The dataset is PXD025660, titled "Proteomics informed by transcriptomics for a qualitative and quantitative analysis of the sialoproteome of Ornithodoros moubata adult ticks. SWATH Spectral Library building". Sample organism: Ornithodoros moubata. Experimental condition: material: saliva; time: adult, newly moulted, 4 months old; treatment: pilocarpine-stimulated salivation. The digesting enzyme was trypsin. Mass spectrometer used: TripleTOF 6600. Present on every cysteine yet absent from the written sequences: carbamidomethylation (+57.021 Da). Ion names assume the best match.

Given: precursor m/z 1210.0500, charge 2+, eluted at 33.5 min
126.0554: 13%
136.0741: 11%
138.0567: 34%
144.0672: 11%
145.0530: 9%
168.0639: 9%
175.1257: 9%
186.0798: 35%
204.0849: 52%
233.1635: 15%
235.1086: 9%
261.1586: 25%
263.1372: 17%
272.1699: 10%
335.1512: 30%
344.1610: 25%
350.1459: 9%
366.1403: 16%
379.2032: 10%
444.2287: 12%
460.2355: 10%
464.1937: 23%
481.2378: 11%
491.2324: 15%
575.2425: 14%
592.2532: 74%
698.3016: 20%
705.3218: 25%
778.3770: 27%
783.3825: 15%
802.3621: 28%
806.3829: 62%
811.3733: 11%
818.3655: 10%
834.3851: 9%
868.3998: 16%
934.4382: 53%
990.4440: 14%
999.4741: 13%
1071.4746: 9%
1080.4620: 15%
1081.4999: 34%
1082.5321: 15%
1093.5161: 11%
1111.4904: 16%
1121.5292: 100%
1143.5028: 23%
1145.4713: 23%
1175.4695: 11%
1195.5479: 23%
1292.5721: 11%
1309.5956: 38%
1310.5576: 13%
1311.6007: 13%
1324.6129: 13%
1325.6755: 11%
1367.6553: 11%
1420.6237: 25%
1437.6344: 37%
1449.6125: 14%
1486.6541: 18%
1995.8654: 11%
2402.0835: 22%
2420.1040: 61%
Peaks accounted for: 592.2532 -> y4, 806.3829 -> y6, 934.4382 -> y7, 1309.5956 -> y10, 1437.6344 -> y11, 1081.4999 -> y8, 335.1512 -> y2, 1420.6237 -> y11-NH3, 705.3218 -> y5, 261.1586 -> b2, 1195.5479 -> y9, 464.1937 -> y3, 698.3016 -> b6, 868.3998 -> b8, 233.1635 -> a2, 783.3825 -> a7, 575.2425 -> y4-NH3, 481.2378 -> b4, 136.0741 -> imm. Y, 811.3733 -> b7, 1995.8654 -> y17, 1292.5721 -> y10-NH3, 175.1257 -> y1, 1071.4746 -> y18-NH3(2+)
Top hit: FLYGGCLGNQNNFQTLQECR
Estimated probability: 99%
Mods: only the fixed ones
Error: +0.4 ppm
Share of listed intensity explained: 43%
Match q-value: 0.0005
Protein match: BPTI/Kunitz inhibitor domain-containing protein (A0A1Z5LAR0)
Organism: Ornithodoros moubata
Precursor neutral mass: 2418.085 Da